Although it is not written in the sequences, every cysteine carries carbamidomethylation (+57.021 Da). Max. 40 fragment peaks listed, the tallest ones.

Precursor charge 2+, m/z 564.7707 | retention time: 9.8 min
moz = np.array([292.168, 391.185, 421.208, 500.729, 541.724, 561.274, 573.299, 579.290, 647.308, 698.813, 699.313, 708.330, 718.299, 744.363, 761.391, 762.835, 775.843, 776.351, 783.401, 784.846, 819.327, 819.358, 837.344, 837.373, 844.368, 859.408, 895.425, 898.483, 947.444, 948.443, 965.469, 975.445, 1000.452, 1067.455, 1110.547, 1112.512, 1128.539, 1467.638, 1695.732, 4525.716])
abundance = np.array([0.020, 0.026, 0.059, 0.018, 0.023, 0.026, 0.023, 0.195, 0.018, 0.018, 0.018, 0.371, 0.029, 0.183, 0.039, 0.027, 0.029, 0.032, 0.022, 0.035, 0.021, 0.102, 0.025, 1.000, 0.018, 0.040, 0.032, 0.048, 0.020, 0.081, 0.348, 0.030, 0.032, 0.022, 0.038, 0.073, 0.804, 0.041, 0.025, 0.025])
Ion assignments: b(2) at 292.168; b(3) at 421.208; y(4)-H2O at 561.274; y(4) at 579.290; y(5) at 708.330; y(6)-H2O at 819.358; y(6) at 837.373; y(7)-NH3 at 948.443; y(7) at 965.469; precursor at 1128.539
Top candidate: YKEEEFQR - secure, 99%
Theoretical neutral mass: 1127.5247 Da; Explained intensity: 74%; Backbone bonds with an ion: 4 of 7; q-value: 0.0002

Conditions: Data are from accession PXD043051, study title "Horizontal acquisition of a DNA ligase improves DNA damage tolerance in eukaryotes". The biological material was derived from Adineta vaga. Conditions of this sample: material: whole animal soluble protein extract. The protease used was trypsin. Data were collected on timsTOF Pro.